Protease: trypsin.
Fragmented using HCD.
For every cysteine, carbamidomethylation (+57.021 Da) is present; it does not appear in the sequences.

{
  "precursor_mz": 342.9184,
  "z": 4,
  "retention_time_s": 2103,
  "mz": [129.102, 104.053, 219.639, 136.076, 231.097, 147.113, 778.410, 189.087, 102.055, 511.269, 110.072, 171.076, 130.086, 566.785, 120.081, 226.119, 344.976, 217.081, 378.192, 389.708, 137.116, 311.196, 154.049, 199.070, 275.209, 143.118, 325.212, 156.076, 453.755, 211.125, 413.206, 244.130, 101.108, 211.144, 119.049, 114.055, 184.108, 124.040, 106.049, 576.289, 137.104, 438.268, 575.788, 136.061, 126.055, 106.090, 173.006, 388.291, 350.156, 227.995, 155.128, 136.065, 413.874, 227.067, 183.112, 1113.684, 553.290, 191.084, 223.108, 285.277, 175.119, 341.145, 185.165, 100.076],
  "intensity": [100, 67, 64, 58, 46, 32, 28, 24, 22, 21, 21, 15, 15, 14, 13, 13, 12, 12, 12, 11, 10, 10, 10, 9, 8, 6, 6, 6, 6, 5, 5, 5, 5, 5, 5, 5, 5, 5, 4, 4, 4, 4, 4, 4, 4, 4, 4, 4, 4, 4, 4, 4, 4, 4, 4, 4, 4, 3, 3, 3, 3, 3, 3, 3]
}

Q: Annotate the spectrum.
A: imm K 101.11 | imm E 102.06 | imm M 104.05 | y1-18 129.10 | y1-17 130.09 | imm Y 136.08 | y1 147.11 | int. SE-28 189.09 | a2 191.08 | int. SE-18 199.07 | y3-17^2 211.13 | int. SE 217.08 | y3^2 219.64 | int. PQ 226.12 | int. DK 244.13 | y2 275.21 | int. PQD 341.15 | y6^2 389.71 | y10^3 413.21 | y3 438.27 | y7^2 453.76 | y8^2 511.27 | y9-18^2 566.79 | y9^2 575.79 | y9^2 13C 576.29 | y6 778.41

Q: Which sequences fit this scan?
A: MSEDKPQDYKK
Reliability: 0.99

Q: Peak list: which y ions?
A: y1, y2, y3, y6, y7, y8, y9 and y10.

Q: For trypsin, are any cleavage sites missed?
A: Total missed: 1 (after K10).